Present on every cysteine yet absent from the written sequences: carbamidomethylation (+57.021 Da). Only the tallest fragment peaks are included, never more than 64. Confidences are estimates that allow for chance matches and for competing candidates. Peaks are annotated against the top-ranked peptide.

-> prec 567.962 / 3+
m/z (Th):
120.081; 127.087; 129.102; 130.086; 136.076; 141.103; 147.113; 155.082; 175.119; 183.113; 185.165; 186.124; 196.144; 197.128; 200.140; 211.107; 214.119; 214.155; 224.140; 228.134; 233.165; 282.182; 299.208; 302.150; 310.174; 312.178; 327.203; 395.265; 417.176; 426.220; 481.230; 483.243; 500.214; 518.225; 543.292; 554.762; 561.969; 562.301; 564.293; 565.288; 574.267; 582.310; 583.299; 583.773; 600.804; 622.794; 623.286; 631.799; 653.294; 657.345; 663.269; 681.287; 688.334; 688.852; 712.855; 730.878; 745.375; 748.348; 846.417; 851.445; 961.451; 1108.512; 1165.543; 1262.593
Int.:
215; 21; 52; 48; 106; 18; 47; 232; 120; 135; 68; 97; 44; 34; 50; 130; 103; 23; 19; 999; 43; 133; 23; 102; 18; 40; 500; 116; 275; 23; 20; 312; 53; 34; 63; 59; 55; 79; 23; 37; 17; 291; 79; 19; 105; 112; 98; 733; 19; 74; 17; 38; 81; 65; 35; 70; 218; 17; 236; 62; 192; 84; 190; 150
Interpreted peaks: 228.13 -> b2, 631.80 -> y11²⁺, 327.20 -> b3, 483.24 -> y4, 582.31 -> y5, 417.18 -> int PGFD, 846.42 -> y7, 155.08 -> int PG, 745.38 -> y6, 120.08 -> imm(F), 961.45 -> y8, 1165.54 -> y10, 1262.59 -> y11, 211.11 -> b2-NH3, 175.12 -> y1, 622.79 -> y11-H2O²⁺, 136.08 -> imm(Y), 214.12 -> int NV, 302.15 -> int PGF, 623.29 -> y11-NH3²⁺, 186.12 -> int NV-CO, 1108.51 -> y9, 688.33 -> y12²⁺, 554.76 -> y9²⁺, 200.14 -> a2, 312.18 -> y2, 681.29 -> int PGFDTY, 565.29 -> y5-NH3, 518.23 -> int PGFDT, 299.21 -> a3, 426.22 -> y3, 127.09 -> int PG-CO, 481.23 -> y8²⁺, 310.17 -> b3-NH3, 574.27 -> y10-H2O²⁺
ID: LNVIPGFDTYVGNHR
P(correct): 99%
Elemental formula: C77H116N22O22
Calculated monoisotopic mass: 1700.8635 Da
Share of listed intensity explained: 79%
Cleavages seen: 13 of 14
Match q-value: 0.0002
From protein: Nitrogenase molybdenum-iron protein beta chain (nifK, Q0RAV6)
Organism: Frankia alni
Order not fixed by the main ion series: L1-N2

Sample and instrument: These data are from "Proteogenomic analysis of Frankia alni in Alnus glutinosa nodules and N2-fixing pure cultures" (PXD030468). The origin of the sample is Frankia alni. Conditions of this sample: strain: ACN14a. Peptides were generated by digestion with trypsin. The peptides were measured on Q Exactive HF.